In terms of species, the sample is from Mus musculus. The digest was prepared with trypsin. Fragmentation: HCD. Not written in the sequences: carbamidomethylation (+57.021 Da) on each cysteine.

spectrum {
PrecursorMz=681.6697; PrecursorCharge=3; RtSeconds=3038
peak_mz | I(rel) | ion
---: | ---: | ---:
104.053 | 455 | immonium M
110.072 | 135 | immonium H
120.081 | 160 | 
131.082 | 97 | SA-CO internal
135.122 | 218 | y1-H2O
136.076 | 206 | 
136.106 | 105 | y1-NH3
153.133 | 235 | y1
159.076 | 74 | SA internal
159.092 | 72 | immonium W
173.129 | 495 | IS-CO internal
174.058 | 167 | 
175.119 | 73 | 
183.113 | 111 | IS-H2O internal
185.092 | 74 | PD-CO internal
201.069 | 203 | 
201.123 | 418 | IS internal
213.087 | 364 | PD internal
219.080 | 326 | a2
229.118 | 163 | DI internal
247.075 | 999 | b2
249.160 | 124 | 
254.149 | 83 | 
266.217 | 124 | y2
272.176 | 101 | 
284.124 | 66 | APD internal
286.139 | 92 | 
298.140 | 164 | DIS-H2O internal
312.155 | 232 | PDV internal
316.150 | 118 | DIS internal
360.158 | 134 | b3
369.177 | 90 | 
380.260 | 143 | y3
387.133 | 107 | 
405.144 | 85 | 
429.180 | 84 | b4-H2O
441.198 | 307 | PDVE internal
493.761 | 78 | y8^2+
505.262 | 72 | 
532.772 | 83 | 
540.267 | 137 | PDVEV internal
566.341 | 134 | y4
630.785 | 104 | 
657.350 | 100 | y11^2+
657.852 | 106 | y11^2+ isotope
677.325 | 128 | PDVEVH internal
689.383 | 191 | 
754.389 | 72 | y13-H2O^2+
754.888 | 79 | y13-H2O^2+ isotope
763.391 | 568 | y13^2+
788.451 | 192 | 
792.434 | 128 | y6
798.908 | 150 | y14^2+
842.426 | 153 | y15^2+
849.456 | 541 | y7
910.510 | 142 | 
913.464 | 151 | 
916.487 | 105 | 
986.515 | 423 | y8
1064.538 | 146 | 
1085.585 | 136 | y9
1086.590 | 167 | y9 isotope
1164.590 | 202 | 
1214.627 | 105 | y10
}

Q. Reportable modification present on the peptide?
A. Yes, modified as follows: a heavy SILAC label on K18.

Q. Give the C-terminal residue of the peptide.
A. K = lysine.

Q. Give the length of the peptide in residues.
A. It contains 18 residues.

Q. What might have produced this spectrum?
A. MDISAPDVEVHGPEWNLK(+6.02)
Conf.: near certain, 99%

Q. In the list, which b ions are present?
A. b2 and b3.

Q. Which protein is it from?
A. AHNAK nucleoprotein (Ahnak, E9Q616), residues 616 to 633.

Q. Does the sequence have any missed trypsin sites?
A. None present.

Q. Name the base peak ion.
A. The ion at m/z 247.075 is b2, corresponding to the first 2 residues (MD), charge 1+.